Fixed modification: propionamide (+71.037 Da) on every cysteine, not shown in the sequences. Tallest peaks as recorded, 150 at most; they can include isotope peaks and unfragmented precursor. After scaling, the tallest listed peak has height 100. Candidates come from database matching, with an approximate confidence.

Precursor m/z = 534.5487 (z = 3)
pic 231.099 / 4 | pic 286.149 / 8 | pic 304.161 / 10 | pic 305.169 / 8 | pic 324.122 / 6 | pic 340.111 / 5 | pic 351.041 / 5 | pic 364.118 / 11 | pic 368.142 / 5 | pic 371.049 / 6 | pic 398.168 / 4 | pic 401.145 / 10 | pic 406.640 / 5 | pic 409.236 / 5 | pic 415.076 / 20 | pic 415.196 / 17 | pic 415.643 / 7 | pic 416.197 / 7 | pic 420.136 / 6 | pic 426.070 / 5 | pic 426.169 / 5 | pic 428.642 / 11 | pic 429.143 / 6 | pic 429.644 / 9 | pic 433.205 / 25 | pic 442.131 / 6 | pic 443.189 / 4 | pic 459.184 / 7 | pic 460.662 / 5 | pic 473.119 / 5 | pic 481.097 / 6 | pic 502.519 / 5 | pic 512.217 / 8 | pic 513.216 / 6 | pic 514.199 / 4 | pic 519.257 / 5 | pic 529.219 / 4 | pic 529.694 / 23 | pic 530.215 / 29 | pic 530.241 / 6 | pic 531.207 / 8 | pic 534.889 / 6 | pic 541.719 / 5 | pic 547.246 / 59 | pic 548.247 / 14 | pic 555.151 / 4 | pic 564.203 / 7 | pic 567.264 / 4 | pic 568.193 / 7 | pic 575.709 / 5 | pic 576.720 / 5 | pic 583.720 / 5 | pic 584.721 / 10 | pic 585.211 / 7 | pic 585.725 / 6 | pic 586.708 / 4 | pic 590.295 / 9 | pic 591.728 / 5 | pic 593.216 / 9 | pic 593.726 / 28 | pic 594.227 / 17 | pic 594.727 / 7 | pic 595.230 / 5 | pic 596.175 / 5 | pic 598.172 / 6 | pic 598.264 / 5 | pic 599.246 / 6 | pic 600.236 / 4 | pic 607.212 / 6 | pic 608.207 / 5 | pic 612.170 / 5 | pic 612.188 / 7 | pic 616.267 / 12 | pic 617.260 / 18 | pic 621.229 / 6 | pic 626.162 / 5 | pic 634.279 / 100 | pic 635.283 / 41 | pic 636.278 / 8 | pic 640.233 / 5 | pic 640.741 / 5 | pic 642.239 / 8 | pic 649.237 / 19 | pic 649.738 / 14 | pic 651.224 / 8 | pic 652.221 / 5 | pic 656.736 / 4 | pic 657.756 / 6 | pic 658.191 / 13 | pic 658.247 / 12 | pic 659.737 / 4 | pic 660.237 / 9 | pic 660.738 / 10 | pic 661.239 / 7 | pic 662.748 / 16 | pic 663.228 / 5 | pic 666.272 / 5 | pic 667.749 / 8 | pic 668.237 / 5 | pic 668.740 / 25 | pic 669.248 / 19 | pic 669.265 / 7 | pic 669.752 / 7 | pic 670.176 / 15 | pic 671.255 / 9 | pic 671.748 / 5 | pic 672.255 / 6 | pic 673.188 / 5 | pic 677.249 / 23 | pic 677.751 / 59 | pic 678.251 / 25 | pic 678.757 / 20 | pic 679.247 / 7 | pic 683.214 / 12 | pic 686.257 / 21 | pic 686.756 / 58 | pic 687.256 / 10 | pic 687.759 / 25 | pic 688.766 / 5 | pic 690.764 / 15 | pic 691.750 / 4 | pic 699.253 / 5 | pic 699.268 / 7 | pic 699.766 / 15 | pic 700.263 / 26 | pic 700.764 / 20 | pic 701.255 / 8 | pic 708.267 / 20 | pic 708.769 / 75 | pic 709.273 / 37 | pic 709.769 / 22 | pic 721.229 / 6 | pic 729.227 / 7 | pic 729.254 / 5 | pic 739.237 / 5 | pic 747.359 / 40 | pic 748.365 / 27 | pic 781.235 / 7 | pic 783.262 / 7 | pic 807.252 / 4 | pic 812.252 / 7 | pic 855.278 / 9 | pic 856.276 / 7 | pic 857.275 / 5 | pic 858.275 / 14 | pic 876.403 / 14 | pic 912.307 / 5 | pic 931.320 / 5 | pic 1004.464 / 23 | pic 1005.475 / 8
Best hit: SVTEQGAELSNEER with an iron(III) ion in place of three protons (+52.911 Da); the site is not settled (confidence 0.90)
From protein: 14-3-3 protein zeta/delta (YWHAZ, P63104)
Matched peaks: y_2-H2O+ (286.149) | y_2+ (304.161) | y_3-H2O+ (415.196) | y_3-H2O+ isotope (416.197) | y_3+ (433.205) | y_4-NH3+ (530.215) | y_4+ (547.246) | y_4+ isotope (548.247) | b_5+ (598.172) | y_5-H2O+ (616.267) | y_5+ (634.279) | y_5+ isotope (635.283) | y_12-H2O++ (699.268) | y_12++ (708.267) | y_6+ (747.359) | y_6+ isotope (748.365) | y_7+ (876.403) | y_9+ (1004.464) | y_9+ isotope (1005.475)

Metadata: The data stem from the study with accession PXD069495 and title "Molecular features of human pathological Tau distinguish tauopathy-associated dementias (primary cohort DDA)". Taxon: Homo sapiens. Cortex homogenised, sarkosyl-insoluble fraction isolated by ultracentrifugation, FASP trypsin digestion with acrylamide alkylation, C18 desalting; nanoElute C18 90 min gradient on timsTOF Pro in DDA-PASEF mode. Recorded for this sample: material: cerebral cortex; clinical group: chronic traumatic encephalopathy; extract: sarkosyl-insoluble fraction. The enzyme used for digestion was trypsin. Instrument for these spectra: timsTOF Pro.